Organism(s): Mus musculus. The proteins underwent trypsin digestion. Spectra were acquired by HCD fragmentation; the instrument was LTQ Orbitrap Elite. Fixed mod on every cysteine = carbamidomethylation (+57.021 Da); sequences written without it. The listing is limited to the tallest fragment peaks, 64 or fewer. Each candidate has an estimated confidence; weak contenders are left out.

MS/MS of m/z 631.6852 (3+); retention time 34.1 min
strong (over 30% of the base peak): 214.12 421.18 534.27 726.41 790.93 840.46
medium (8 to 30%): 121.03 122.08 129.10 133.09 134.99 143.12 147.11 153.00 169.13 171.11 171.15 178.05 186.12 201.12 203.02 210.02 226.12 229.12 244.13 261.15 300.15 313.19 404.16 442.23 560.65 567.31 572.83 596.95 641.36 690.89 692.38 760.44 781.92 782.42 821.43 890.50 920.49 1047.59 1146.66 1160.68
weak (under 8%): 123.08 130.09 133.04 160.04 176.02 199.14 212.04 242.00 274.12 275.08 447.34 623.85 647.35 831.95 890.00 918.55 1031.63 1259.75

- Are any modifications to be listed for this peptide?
  Yes, it carries carbamylation on the N-terminus.

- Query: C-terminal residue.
  K, that is, lysine.

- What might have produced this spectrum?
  {"(+43.01)-AVVEAVHRLDLILCNK": "85%"}

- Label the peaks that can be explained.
  y1-H2O at 129.10, y1-NH3 at 130.09, immonium C(cam) at 133.04, internal-AV-CO at 143.12, y1 at 147.11, internal-AV at 171.11, internal-VV-CO at 171.15, a2 at 186.12, internal-VV at 199.14, internal-VE-CO at 201.12, b2 at 214.12, internal-VE at 229.12, y2-NH3 at 244.13, y2 at 261.15, internal-LC at 274.12, internal-CN at 275.08, internal-VEA at 300.15, b3 at 313.19, y3-NH3 at 404.16, y3 at 421.18, b4 at 442.23, y4 at 534.27, y14³⁺ at 560.65, b10²⁺ at 567.31, y9²⁺ at 572.83, b11²⁺ at 623.85, y10²⁺ at 641.36, y5 at 647.35, y11²⁺ at 690.89, y12²⁺ at 726.41, y6 at 760.44, y13-H2O²⁺ at 781.92, y13-NH3²⁺ at 782.42, y13²⁺ at 790.93, y14-NH3²⁺ at 831.95, y14²⁺ at 840.46, y15²⁺ at 890.00, y15²⁺ 13C at 890.50